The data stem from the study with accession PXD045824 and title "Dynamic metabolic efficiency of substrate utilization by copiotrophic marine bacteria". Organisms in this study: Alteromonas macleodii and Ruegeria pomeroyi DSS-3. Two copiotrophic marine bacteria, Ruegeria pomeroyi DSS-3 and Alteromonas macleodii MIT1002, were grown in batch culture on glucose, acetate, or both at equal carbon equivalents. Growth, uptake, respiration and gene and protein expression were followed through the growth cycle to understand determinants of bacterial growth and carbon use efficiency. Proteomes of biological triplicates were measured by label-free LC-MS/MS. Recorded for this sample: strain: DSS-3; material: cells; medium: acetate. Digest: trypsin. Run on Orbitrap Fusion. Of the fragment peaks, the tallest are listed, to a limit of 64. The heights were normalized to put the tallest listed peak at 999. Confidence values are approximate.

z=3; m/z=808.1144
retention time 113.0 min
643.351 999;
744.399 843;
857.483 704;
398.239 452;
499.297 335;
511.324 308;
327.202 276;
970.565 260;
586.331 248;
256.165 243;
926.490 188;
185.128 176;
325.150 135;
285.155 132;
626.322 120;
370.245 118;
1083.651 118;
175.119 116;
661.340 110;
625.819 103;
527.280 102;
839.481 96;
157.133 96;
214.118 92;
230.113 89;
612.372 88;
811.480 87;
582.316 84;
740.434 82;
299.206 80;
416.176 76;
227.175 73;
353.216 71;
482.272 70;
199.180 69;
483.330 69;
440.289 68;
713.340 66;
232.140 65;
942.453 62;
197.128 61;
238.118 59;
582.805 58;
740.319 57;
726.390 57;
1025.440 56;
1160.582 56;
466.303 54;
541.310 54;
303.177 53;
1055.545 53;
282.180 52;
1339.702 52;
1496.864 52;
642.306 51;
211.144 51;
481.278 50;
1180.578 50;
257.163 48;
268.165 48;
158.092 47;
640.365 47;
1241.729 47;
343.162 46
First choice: ALAAAITQADPSASALILTGSPVAGR
Match probability: 0.99
Mods: none | Calculated monoisotopic mass: 2421.3227 Da | Precursor mass error: -0.6 ppm | Matched intensity: 80% | Cleavages seen: 19 of 25 | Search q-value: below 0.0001 | Taxon: Ruegeria pomeroyi | Precursor neutral mass: 2421.321 Da
Marked peaks: y7 at 643.35, y8 at 744.40, y9 at 857.48, b5 at 398.24, y5 at 499.30, b6 at 511.32, b4 at 327.20, y10 at 970.57, y6 at 586.33, b3 at 256.17, b10 at 926.49, b2 at 185.13, y6-NH3 2+ at 285.16, y7-NH3 at 626.32, a5 at 370.25, y11 at 1083.65, y1 at 175.12, int PSASAL at 527.28, a2 at 157.13, int AAA at 214.12, int TQ at 230.11, b7 at 612.37, b8 at 740.43, a4 at 299.21, int TQAD at 416.18, int LI at 227.18, y5-NH3 at 482.27, int LI-CO at 199.18, a6 at 483.33, y2 at 232.14, int PV at 197.13, y8-H2O at 726.39, y3 at 303.18, int PVA at 268.17, y1-NH3 at 158.09, y13 at 1241.73, int PSAS at 343.16